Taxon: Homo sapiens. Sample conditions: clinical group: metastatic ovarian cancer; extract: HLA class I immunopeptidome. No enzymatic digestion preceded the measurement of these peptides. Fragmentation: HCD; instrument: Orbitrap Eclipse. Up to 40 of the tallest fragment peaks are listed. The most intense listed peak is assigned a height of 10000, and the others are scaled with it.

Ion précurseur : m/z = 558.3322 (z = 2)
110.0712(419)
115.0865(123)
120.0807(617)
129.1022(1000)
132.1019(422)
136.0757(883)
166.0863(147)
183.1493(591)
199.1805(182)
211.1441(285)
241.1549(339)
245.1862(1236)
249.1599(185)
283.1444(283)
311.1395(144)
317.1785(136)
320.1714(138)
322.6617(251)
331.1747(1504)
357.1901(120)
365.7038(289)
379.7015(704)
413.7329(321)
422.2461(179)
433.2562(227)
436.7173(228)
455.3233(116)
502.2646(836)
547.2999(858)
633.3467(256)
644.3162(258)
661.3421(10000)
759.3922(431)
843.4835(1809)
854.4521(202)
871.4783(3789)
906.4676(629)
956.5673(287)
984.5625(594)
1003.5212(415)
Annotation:
- y1 +I, 132.1019
- y2 +L, 245.1862
- y4 +PL, 455.3233
- b2 +RY, 320.1714
- b3 +I, 433.2562
- b4 +N, 547.2999
- b5 +N, 661.3421
- b5^2, 331.1747
- b6^2 +P, 379.7015
- b7 +L, 871.4783
- b8 +L, 984.5625
- b5-NH3, 644.3162
- b5-NH3^2, 322.6617
- b7-NH3, 854.4521
- a5, 633.3467
- a7, 843.4835
- a8, 956.5673
- PL-CO internal, 183.1493
- PL internal, 211.1441
- immonium Y, 136.0757
Peptide call: RYINNPLLI (very strong)
Modifications: none; Mass error: -0.0 ppm; Bonds covered: 7 of 8; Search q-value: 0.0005; Source protein: Tubulin polyglutamylase TTLL5 (TTLL5, Q6EMB2); Location: 209-217; Species: Homo sapiens; Observed mass: 1114.650 Da